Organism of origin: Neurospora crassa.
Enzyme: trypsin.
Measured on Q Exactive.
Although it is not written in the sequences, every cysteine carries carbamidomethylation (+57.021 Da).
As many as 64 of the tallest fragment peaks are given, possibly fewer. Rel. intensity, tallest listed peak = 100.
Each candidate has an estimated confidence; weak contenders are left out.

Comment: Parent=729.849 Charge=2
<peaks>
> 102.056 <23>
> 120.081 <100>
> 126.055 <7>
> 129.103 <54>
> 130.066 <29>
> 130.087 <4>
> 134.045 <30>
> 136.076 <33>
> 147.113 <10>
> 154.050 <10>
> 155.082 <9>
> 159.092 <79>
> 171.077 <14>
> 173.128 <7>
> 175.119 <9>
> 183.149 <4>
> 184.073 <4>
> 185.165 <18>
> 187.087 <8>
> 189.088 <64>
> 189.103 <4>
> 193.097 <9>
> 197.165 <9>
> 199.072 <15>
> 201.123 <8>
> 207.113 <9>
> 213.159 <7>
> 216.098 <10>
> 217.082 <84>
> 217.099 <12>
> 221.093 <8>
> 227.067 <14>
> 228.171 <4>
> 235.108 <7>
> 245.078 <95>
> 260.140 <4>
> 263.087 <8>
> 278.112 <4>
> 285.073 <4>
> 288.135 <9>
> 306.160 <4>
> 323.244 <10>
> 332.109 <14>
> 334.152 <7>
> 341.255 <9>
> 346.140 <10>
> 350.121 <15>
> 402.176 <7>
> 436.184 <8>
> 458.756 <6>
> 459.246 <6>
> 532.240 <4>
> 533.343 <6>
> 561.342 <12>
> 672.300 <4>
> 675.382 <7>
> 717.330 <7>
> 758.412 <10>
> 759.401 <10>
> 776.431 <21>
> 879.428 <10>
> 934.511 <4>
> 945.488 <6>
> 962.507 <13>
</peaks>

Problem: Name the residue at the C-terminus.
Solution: That is aspartate (D).

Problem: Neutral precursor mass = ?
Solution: 1457.683 Da, which is the difference m/z − 1.00728 multiplied by 2.

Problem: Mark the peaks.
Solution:
y1 +D 134.045
y2 +E 263.087
y3 +S 350.121
b2 +KV 228.171
b3 +L 341.255
b5 +GY 561.342
b6 +N 675.382
b7 +T 776.431
b8 +W 962.507
y2-H2O 245.078
y3-H2O 332.109
b3-H2O 323.244
b7-H2O 758.412
b7-NH3 759.401
b8-NH3 945.488
a5 533.343
a8 934.511
internal-VL-CO 185.165
internal-SE-CO 189.088
internal-GY-CO 193.097
internal-SE-H2O 199.072
internal-FS-CO 207.113
internal-VL 213.159
internal-NT 216.098
internal-SE 217.082
internal-FS-H2O 217.099
internal-GY 221.093
internal-FS 235.108
internal-TW-CO 260.140
internal-YN 278.112
internal-TW 288.135
internal-NTW 402.176
internal-GYNT 436.184
immonium E 102.056
immonium F 120.081
immonium Y 136.076
immonium W 159.092

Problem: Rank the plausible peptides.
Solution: KVLGYNTWFSED (almost certain)